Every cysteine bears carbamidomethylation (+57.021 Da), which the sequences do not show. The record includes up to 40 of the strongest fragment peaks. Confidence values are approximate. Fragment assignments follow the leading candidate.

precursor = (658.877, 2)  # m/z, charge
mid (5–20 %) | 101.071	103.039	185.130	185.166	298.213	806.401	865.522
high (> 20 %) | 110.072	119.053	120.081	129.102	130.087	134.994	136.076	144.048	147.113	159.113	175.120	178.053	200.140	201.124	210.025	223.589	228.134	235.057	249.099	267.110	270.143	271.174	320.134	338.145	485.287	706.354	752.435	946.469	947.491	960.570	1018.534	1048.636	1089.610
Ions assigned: y1 +K at 147.113, y9 at 960.570, y10 +E at 1089.610, b2 +NI at 228.134, y1-H2O at 129.102, y1-NH3 at 130.087, a2 at 200.140
Ranking:
  NIESNISLVTVK (confidence 0.90)
Modifications: none
Elemental formula: C57H101N15O20
Calculated monoisotopic mass: 1315.7347 Da
Cleavages seen: 3 of 11
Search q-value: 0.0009
From protein: Serine/threonine-protein phosphatase 4 regulatory subunit 3 (PSY2, P40164)
Residues: 125-136
Organism: Saccharomyces cerevisiae

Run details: Organisms in this study: Chlamydomonas reinhardtii and Saccharomyces cerevisiae. Sample conditions: material: cell lysate; medium: full medium with 2% glucose; extract: GFP-Trap co-immunoprecipitation, on-bead tryptic digest. Proteolytic enzyme: trypsin. These spectra were measured on Q Exactive HF. Fragments with a clear isotope pattern were recalculated as singly charged ions.